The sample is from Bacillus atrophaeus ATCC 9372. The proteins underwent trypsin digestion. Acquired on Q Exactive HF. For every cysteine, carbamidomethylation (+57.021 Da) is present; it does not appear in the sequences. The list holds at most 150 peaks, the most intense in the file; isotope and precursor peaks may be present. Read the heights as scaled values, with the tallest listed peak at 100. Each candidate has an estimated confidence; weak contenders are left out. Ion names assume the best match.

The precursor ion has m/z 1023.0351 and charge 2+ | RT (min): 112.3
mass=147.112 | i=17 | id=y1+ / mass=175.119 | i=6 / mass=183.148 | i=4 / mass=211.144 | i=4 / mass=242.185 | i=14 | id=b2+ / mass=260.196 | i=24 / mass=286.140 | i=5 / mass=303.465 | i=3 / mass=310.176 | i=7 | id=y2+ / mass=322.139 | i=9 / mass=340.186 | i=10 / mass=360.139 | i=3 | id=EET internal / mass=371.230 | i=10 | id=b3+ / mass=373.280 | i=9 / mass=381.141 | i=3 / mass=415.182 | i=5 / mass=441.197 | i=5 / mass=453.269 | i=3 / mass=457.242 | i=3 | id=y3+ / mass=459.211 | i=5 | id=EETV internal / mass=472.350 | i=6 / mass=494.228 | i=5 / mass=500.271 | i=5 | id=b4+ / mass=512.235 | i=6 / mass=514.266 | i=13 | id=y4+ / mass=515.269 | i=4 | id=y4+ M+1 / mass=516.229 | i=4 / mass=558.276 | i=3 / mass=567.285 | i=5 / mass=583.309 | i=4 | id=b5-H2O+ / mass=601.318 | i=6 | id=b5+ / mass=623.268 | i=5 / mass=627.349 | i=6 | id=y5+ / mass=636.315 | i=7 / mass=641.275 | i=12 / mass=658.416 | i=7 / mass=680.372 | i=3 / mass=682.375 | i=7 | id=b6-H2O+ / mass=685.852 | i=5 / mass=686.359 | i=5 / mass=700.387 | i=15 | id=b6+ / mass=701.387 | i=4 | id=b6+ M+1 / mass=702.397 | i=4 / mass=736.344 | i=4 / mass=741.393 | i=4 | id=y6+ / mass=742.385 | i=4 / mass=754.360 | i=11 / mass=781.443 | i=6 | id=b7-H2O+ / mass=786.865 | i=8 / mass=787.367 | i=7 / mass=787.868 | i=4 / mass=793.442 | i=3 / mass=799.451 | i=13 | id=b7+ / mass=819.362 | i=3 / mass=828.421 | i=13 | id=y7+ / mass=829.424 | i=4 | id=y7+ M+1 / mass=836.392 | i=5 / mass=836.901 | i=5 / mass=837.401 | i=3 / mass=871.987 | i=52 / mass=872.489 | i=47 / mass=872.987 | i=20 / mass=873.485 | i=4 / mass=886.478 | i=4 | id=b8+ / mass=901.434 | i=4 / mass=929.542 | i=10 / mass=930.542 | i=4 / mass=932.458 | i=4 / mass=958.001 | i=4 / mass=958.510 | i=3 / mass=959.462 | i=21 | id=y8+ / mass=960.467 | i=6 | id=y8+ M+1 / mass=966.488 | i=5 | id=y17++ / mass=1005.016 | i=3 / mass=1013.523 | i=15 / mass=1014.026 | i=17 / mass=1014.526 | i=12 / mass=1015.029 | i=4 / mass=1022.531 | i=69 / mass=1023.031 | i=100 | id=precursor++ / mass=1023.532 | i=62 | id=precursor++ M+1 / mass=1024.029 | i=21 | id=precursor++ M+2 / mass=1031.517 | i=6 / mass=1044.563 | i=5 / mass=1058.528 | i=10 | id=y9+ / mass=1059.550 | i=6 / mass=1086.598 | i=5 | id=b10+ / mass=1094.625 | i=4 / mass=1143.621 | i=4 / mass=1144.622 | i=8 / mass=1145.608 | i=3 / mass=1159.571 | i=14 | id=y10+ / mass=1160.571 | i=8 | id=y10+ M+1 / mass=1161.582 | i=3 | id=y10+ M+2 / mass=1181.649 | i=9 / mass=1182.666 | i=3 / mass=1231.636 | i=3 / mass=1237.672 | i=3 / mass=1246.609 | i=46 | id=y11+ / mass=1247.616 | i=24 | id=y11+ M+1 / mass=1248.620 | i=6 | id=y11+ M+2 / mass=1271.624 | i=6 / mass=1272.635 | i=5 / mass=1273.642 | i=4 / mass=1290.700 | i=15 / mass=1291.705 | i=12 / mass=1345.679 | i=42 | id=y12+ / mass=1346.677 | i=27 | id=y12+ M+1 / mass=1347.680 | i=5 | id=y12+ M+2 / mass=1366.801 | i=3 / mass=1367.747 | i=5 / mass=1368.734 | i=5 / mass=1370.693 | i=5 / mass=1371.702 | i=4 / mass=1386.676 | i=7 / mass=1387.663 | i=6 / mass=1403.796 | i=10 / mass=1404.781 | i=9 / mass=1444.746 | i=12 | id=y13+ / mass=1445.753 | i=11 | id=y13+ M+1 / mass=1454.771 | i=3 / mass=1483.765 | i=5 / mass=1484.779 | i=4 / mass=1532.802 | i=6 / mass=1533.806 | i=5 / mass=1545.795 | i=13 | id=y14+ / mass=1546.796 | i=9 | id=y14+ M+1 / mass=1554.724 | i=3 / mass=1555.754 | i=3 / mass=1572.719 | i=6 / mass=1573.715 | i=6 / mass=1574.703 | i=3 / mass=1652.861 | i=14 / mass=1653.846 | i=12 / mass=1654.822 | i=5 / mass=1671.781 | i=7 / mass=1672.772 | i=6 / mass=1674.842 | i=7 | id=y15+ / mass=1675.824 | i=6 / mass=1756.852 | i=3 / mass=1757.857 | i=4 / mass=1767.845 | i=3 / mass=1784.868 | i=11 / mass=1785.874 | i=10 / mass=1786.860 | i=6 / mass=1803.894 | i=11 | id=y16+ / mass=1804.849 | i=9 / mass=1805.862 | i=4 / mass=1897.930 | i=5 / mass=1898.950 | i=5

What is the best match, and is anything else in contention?
LKEETVVSTVMSNLGFYK
How sure: 99%
Could also be: none

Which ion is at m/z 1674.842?
Identity of m/z 1674.842: y15+ - the last 15 residues (ETVVSTVMSNLGFYK), charge 1+.